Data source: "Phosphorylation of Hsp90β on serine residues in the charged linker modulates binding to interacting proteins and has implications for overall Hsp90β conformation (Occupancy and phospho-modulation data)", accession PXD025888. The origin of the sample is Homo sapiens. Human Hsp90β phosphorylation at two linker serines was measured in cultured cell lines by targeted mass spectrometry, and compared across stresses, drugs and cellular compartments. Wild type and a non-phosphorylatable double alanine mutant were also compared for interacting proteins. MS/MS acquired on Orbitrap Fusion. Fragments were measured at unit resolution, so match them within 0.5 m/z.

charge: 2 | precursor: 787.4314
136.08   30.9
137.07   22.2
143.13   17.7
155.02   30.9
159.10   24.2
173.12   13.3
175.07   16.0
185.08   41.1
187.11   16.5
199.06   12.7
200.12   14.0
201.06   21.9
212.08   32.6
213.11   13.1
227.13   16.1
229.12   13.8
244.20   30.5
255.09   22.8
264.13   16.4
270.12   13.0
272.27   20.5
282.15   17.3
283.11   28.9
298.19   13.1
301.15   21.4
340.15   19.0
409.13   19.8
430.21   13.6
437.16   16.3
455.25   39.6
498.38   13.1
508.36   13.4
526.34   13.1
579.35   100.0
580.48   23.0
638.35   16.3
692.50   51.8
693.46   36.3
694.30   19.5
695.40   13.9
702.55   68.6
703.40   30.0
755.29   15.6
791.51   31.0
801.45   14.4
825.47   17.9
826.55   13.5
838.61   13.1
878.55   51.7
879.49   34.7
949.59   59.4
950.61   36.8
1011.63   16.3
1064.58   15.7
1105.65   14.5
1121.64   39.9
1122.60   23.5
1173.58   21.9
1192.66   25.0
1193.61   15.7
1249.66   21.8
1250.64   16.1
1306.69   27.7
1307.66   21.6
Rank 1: AVPGGAGDASVLPSLPR[Label:13C(6)15N(4)], confident
Calculated mass: 1572.8499 Da; Matched intensity: 48%; Protein: Regulator of microtubule dynamics protein 3 (RMDN3, Q96TC7); Protein positions: 68-84; Species: Homo sapiens; Observed mass: 1572.848 Da
Ion assignments: 143.13 a2, 185.08 y1, 264.13 y2-H2O, 282.15 y2, 579.35 y5, 580.48 y5 M+1, 692.50 y6, 702.55 y15++, 791.51 y7, 878.55 y8, 879.49 y8 M+1, 949.59 y9, 950.61 y9 M+1, 1064.58 y10, 1121.64 y11, 1122.60 y11 M+1, 1192.66 y12, 1193.61 y12 M+1, 1249.66 y13, 1250.64 y13 M+1, 1306.69 y14, 1307.66 y14 M+1